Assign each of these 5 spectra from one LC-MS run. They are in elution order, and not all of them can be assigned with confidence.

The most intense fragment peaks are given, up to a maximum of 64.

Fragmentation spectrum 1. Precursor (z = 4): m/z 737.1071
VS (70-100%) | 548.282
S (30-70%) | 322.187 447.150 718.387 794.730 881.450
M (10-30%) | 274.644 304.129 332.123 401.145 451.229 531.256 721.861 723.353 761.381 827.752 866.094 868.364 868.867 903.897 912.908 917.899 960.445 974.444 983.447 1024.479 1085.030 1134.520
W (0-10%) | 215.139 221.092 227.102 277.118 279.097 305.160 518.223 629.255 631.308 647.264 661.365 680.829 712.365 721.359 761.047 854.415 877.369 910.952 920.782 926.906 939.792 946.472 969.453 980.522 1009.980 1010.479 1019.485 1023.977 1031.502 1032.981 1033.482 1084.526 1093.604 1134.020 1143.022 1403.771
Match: EGYDVTIFEALHEPGGVLVYGIPEFR and a calcium ion in place of two protons (+37.947 Da), position not fixed by the fragments
Est. probability: 0.90
Fragment matches:
215.139 → int TI
221.092 → int GY
227.102 → int PE
274.644 → y4++
277.118 → int FE
279.097 → int YD
305.160 → y2-NH3
322.187 → y2
332.123 → b3-H2O
447.150 → b4-H2O
451.229 → y3
531.256 → y4-NH3
548.282 → y4
647.264 → b6-H2O
661.365 → y5
718.387 → y6
723.353 → y19+++
761.047 → y20+++
761.381 → y20+++ 13C
794.730 → y21+++
827.752 → y22+++
854.415 → y15++
866.094 → y23+++
868.364 → b16-H2O++
868.867 → b16-H2O++ 13C
877.369 → b16++
881.450 → y7
910.952 → y16++
917.899 → b17-H2O++
926.906 → b17++
946.472 → y17++
974.444 → b18-H2O++
980.522 → y8
983.447 → b18++
1023.977 → b19-H2O++
1024.479 → b19-H2O++ 13C
1032.981 → b19++
1033.482 → b19++ 13C
1084.526 → y19++
1085.030 → y19++ 13C
1093.604 → y9
1134.020 → b21-H2O++
1134.520 → b21-H2O++ 13C
1143.022 → b21++
1403.771 → y13

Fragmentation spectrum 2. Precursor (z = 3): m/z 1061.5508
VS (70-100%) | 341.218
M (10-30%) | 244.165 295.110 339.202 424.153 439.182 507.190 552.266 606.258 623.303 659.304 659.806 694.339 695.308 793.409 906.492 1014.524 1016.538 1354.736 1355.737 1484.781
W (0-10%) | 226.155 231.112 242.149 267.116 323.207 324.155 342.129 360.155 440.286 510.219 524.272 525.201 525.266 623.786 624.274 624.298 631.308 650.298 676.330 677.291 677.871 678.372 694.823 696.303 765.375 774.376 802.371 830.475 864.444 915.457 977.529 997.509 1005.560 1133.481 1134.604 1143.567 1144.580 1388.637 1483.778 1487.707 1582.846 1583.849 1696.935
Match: M[+15.9949]FETVAPPED[+14.0157]VAAVLVEPIQGEGGYIVPPK
Est. probability: 0.50
Lower-ranked matches: M[+15.9949]FETVAPPE[+14.0157]DVAAVLVEPIQGEGGYIVPPK [0.25]
Same sequence; the site is what is uncertain.
Fragment matches (top candidate):
226.155 → y2-H2O
231.112 → b2-CH4SO
242.149 → int IQ
244.165 → y2
267.116 → a2
295.110 → b2
323.207 → y3-H2O
324.155 → int PPE
339.202 → int PIQ
341.218 → y3
360.155 → b3-CH4SO
424.153 → b3
440.286 → y4
507.190 → b4-H2O
525.201 → b4
525.266 → int PIQGE
552.266 → int PPED[+14.0157]V
606.258 → b5-H2O
623.303 → int PPED[+14.0157]VA
624.274 → b5
631.308 → b6-CH4SO
677.291 → b6-H2O
677.871 → y13++
678.372 → y13++ 13C
695.308 → b6
830.475 → y8
1016.538 → y10
1354.736 → y13
1355.737 → y13 13C
1388.637 → b13
1483.778 → y14
1484.781 → y14 13C
1487.707 → b14
1582.846 → y15
1583.849 → y15 13C

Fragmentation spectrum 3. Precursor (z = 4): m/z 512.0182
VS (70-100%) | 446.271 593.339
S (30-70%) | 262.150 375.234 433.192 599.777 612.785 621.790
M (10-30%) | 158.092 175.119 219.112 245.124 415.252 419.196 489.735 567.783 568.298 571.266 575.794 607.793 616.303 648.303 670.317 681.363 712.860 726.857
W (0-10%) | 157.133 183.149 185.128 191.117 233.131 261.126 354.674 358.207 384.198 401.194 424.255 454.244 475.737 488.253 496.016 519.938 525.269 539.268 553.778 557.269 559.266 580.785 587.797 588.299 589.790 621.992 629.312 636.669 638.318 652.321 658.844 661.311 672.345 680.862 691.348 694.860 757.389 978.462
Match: M[+15.9949]LNLPLELYTPIFAISR with a potassium ion in place of a proton (+37.956 Da); the site is not settled
Est. probability: 0.90
Fragment matches:
157.133 → int AI-CO
158.092 → y1-NH3
175.119 → y1
185.128 → int AI
191.117 → int FA-CO
219.112 → int FA
233.131 → a2
245.124 → y2-NH3
261.126 → b2
262.150 → y2
358.207 → y3-NH3
375.234 → y3
424.255 → b4-CH4SO
446.271 → y4
488.253 → b4
496.016 → p-CH4SO++++
593.339 → y5
681.363 → b6-NH3
978.462 → b8

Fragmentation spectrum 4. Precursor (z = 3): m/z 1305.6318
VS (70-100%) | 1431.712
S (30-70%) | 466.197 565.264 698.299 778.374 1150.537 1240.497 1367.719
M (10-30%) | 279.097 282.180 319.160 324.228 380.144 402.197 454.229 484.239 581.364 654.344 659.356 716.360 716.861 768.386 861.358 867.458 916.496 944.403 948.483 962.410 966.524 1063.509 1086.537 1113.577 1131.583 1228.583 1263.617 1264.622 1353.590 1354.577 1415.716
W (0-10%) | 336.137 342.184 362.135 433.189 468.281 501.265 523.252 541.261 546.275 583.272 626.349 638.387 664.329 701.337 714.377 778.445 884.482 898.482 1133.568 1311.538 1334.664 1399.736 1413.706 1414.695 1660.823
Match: GFMPILSGIGSAPGIGEEDYTYDIPALSDGINVVM[+15.9949]N[+0.9840]GK
Est. probability: 0.85
Modified residues: oxidation on M35 and deamidation on N36
Calculated monoisotopic mass: 3913.8642 Da
Fragment matches:
279.097 → int DY
282.180 → int IPA
319.160 → y3
324.228 → int PIL
336.137 → b3
342.184 → int MPI
362.135 → int VM[+15.9949]N[+0.9840]
380.144 → int DYT
402.197 → y4-CH4SO
433.189 → b4
454.229 → int PGIGE
466.197 → y4
468.281 → int PILSG
484.239 → int PALSD
501.265 → y5-CH4SO
523.252 → y10-H2O++
541.261 → int PALSDG
546.275 → b5
565.264 → y5
581.364 → int PILSGI
583.272 → int PGIGEE
659.356 → b6
664.329 → y6
714.377 → y7-CH4SO
716.360 → y14++
716.861 → y14++ 13C
778.374 → y7
884.482 → y9-CH4SO
898.482 → b9-H2O
916.496 → b9
948.483 → y9
1063.509 → y10
1086.537 → y11-CH4SO
1113.577 → b12-H2O
1131.583 → b12
1150.537 → y11
1263.617 → y12
1264.622 → y12 13C
1334.664 → y13
1367.719 → y14-CH4SO
1413.706 → y14-H2O
1414.695 → y14-NH3
1431.712 → y14

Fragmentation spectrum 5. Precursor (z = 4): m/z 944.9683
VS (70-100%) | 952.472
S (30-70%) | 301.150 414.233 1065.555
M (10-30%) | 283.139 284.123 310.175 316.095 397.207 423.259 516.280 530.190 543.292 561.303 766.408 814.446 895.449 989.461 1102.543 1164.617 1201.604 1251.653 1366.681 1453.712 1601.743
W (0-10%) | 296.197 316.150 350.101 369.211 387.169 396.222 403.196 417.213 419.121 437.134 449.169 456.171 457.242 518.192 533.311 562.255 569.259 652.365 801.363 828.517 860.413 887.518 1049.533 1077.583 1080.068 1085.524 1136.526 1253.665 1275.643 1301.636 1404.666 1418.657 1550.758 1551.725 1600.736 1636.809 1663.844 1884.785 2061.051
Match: NSVLFPGVYVSEGAEIVDSIVM[+15.9949]SDSVIGENTQIYK as its M+1 isotope
Est. probability: 0.90
Modified residues: oxidation on M22
Calculated monoisotopic mass: 3774.8550 Da
Fragment matches:
283.139 → b3-H2O
284.123 → b3-NH3
301.150 → b3
310.175 → y2
316.150 → int VSE
350.101 → int M[+15.9949]SD
396.222 → b4-H2O
397.207 → b4-NH3
414.233 → b4
417.213 → int PGVY
423.259 → y3
437.134 → int M[+15.9949]SDS
449.169 → int VM[+15.9949]SD
457.242 → int NTQI
516.280 → int PGVYV
543.292 → b5-H2O
561.303 → b5
652.365 → y5
766.408 → y6
814.446 → b8
895.449 → y7
952.472 → y8
1065.555 → y9
1164.617 → y10
1251.653 → y11
1366.681 → y12
1453.712 → y13
1550.758 → y29-H2O++
1600.736 → y14
1601.743 → y14 13C

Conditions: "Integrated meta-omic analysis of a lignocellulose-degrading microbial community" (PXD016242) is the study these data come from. Conditions of this sample: organism: SEM1b microbial consortium (Ruminiclostridium thermocellum, Coprothermobacter proteolyticus, Methanothermobacter thermautotrophicus and others); material: cells from culture; medium: spruce cellulose medium; time: 18 h. The enzyme used for digestion was trypsin. Fragment spectra were generated by HCD and measured on Q Exactive.